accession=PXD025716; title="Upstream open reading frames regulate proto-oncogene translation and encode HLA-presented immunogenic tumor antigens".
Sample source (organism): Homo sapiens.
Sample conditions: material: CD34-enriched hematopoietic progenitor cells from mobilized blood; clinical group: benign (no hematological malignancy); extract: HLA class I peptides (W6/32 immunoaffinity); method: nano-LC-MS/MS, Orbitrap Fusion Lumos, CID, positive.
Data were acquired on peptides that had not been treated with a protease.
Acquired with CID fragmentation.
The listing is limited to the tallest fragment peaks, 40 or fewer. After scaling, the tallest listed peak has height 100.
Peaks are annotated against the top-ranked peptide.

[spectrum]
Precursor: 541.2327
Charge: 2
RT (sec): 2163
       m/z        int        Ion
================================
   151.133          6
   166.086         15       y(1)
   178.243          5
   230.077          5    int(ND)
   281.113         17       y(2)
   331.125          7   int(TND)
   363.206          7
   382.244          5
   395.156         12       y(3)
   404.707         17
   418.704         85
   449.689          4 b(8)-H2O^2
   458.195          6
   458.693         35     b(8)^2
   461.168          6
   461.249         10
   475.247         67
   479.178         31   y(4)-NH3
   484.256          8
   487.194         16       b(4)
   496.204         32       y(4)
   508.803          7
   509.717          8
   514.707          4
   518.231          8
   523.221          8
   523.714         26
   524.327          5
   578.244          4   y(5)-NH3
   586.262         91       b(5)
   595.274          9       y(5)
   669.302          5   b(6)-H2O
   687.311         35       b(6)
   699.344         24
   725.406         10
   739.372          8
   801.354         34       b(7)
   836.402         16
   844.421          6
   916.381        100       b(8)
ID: HYGEVTNDF
Match confidence: very high
Modifications: none
Elemental formula: C48H64N12O17
Precursor error: -0.4 ppm
Intensity explained: 56%
Bond coverage: 5 of 8
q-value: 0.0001
Measured neutral mass: 1080.451 Da
Residues whose order the peaks leave open: H1-E4